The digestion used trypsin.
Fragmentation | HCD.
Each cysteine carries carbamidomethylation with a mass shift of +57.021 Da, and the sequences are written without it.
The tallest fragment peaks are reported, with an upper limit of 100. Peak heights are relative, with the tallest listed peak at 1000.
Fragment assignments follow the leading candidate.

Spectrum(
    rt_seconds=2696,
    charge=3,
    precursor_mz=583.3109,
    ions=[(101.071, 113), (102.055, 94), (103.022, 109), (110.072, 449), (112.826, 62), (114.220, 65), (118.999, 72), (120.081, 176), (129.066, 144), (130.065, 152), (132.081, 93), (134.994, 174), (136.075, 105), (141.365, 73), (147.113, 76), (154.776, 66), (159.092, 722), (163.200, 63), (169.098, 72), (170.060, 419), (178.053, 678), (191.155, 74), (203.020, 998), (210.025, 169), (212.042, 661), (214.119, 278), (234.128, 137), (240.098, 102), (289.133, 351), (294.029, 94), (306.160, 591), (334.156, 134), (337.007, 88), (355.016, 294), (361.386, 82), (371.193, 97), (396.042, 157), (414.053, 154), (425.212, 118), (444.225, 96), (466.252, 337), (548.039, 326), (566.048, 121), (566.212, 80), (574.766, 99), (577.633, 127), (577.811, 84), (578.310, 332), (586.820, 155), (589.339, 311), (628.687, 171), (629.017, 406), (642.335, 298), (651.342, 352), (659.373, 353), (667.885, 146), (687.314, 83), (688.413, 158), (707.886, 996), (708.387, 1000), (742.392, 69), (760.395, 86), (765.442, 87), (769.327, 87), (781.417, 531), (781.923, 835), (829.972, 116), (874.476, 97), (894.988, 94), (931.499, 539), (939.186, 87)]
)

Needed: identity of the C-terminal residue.
That is lysine (K).

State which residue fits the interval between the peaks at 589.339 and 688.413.
The step is 99.074; valine (V) has residue mass 99.068 and matches it.

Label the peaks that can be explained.
y1 = 147.113, y5 = 589.339, y6 = 688.413, y8 = 874.476, y9 = 931.499, y9^2 = 466.252, y11^2 = 586.820, y12^2 = 651.342, y13^2 = 707.886, y14^2 = 781.417, b2 = 334.156, y11-H2O^2 = 577.811, y11-NH3^2 = 578.310, y12-H2O^2 = 642.335, b5-NH3 = 687.314, a2 = 306.160, precursor-NH3^3 = 577.633, internal LEQ = 371.193, Imm-Q = 101.071, Imm-E = 102.055, Imm-F = 120.081, Imm-W = 159.092, y13^2 isotope = 708.387, y14^2 isotope = 781.923

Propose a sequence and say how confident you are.
WFLEQLGGEVGTQRK
Match confidence: 0.99

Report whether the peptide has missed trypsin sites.
1 missed, following R14.